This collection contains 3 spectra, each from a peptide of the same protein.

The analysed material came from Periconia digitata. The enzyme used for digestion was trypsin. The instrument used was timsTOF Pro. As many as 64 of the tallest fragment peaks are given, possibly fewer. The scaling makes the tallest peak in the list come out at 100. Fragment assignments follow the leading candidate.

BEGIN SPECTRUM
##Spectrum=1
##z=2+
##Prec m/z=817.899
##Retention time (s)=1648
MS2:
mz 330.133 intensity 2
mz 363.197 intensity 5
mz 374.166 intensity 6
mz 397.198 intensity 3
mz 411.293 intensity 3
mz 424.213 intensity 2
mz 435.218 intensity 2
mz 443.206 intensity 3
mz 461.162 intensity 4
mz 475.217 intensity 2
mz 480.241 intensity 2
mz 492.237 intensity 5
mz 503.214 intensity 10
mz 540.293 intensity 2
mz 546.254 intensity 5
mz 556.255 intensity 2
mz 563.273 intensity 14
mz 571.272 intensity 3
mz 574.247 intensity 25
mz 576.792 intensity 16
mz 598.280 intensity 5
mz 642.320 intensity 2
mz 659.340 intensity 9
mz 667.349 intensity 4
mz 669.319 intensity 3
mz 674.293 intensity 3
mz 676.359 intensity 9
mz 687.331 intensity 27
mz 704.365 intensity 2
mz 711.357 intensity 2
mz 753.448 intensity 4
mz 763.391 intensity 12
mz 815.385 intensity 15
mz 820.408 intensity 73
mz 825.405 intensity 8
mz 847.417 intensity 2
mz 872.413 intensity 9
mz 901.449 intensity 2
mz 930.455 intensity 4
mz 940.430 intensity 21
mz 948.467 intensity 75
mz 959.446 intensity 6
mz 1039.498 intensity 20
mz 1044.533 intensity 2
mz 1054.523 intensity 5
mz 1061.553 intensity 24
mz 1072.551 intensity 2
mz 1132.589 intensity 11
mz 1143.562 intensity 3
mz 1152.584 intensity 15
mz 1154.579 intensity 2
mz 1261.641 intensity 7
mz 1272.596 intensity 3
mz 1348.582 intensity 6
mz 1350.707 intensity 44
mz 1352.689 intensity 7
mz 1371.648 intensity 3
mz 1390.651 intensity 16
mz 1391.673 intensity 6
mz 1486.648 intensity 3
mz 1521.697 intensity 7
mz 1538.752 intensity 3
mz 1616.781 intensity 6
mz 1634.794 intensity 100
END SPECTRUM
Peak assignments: 1634.794 = parent; 948.467 = y9; 820.408 = y8; 687.331 = b6; 574.247 = b5; 1061.553 = y10; 1390.651 = y13; 815.385 = b7; 563.273 = y5; 763.391 = y7; 1132.589 = y11; 503.214 = b4; 676.359 = y6; 659.340 = y6-NH3; 872.413 = b8; 1521.697 = y14; 1261.641 = y12; 374.166 = b3; 959.446 = b9; 492.237 = y4; 363.197 = y3; 1054.523 = b10-H2O; 546.254 = y5-NH3; 930.455 = y9-H2O; 1272.596 = b12; 1143.562 = b11; 669.319 = b6-H2O; 475.217 = y4-NH3; 1044.533 = y10-NH3
Match: LMEEAIQGSIAETSR
How sure: 99%

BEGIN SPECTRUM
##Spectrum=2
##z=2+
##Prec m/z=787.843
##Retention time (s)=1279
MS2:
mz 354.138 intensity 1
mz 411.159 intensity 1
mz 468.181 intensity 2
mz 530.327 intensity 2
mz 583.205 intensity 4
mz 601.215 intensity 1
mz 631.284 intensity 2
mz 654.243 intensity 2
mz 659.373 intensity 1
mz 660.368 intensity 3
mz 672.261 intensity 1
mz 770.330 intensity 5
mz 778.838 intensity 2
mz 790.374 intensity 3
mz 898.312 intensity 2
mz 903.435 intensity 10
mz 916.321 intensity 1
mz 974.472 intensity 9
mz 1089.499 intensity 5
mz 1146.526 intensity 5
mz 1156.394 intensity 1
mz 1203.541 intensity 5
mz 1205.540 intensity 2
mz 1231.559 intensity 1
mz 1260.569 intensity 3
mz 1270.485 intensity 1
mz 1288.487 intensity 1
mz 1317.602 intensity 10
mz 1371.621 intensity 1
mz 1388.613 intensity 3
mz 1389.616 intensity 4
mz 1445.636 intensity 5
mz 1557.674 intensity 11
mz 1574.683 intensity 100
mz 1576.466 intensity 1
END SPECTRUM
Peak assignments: 1574.683 = parent; 903.435 = y7; 1317.602 = y13; 974.472 = y8; 1445.636 = y15; 1146.526 = y10; 1089.499 = y9; 1203.541 = y11; 583.205 = b8-H2O; 1389.616 = y14 isotope; 1388.613 = y14; 1260.569 = y12; 654.243 = b9-H2O; 530.327 = y4; 898.312 = b11-H2O; 468.181 = b7-H2O; 778.838 = parent-H2O++; 672.261 = b9; 411.159 = b6-H2O; 916.321 = b11; 354.138 = b5-H2O; 1371.621 = y14-NH3; 1156.394 = b13-H2O; 659.373 = y5; 601.215 = b8
Match: EGAGGGGDADEEELLR
How sure: 99%

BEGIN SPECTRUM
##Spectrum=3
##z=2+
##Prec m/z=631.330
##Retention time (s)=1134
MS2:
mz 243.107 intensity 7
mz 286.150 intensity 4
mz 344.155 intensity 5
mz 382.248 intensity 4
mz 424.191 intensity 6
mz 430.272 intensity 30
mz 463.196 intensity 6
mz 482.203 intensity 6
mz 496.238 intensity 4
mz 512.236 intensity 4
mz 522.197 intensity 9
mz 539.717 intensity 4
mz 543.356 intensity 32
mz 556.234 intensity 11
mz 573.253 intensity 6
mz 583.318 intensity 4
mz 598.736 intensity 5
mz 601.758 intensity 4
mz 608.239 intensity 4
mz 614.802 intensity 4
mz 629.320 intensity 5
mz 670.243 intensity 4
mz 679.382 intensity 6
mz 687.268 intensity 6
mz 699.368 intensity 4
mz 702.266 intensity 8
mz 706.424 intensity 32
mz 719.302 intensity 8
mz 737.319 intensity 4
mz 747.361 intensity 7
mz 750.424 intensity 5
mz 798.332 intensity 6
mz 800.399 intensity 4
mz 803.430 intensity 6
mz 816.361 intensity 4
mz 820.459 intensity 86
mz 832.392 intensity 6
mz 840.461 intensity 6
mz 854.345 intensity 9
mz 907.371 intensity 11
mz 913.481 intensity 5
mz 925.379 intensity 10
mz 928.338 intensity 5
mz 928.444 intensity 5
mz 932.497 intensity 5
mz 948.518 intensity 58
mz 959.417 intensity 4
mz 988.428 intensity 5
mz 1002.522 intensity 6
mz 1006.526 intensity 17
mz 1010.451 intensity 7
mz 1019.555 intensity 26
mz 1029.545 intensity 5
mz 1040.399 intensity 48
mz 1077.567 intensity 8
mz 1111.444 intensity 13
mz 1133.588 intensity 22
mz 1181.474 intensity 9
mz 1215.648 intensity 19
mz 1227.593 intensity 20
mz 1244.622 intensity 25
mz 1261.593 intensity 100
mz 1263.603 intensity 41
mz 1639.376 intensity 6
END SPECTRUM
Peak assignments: 820.459 = y7; 948.518 = y8; 706.424 = y6; 543.356 = y5; 430.272 = y4; 1019.555 = y9; 1133.588 = y10; 556.234 = b6; 719.302 = b7; 243.107 = b3; 424.191 = b5-H2O; 803.430 = y7-NH3; 1002.522 = y9-NH3; 832.392 = b8; 928.444 = b9-NH3
Match: GANAQNYIIAAR
How sure: 99%

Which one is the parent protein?
Glycosyltransferase family 28 N-terminal domain-containing protein (PDIGIT_LOCUS12945, A0A9W4UP68).

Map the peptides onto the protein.
GANAQNYIIAAR (1015-1026), LMEEAIQGSIAETSR (1127-1141), EGAGGGGDADEEELLR (1299-1314).

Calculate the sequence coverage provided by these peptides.
Covered: 43 of 1379 residues = 3%.